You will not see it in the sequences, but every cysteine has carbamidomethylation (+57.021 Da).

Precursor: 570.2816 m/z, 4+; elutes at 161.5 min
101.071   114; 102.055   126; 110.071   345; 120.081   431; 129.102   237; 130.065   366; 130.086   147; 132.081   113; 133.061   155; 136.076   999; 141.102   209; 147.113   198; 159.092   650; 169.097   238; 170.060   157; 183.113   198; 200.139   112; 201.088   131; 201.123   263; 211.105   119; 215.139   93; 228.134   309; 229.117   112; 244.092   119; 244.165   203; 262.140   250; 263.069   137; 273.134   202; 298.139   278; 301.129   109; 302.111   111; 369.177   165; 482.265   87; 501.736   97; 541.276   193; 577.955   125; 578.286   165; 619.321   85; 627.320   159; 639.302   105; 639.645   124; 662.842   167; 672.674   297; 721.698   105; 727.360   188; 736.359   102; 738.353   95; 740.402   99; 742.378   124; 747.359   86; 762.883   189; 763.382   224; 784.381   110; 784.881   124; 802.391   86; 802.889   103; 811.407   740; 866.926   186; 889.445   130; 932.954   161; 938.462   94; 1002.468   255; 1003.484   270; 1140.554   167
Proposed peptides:
1. INWDQPAEAIHNWIRGN(deam)DK (confidence 0.90)
2. INWDQPAEAIHN(deam)WIRGNDK (confidence 0.05)
PTMs: deamidation on N17
Matched intensity: 49%
Cleavages seen: 12 of 18
Organism: Homo sapiens
Order taken from the database: I1-N2, D4-Q5, W13-N17
Annotated peaks for the first candidate: {"y14(2+)": 811.407, "imm W": 159.092, "imm H": 110.071, "b2": 228.134, "internal-PAE": 298.139, "y8": 1003.484, "y2": 262.140, "y1-18": 129.102, "y13(2+) 13C": 763.382, "y1": 147.113, "y14(3+)": 541.276, "y13(2+)": 762.883, "y12(2+)": 727.360, "y15-17(2+)": 866.926, "y9": 1140.554, "y11(2+)": 662.842, "internal-PAEA": 369.177, "y16(2+)": 932.954, "y10(2+)": 627.320, "y1-17": 130.086, "y7": 889.445, "imm E": 102.055, "b2-17": 211.105, "imm Q": 101.071, "a2": 200.139, "y14-17(2+)": 802.889, "internal-PAEAI": 482.265, "y14-18(2+)": 802.391, "internal-PAEAIH": 619.321}

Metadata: In terms of species, the sample is from Homo sapiens. Recorded for this sample: method: Q Exactive, LC-MS/MS. Peptides were generated by digestion with trypsin. Fragment ions were generated by HCD.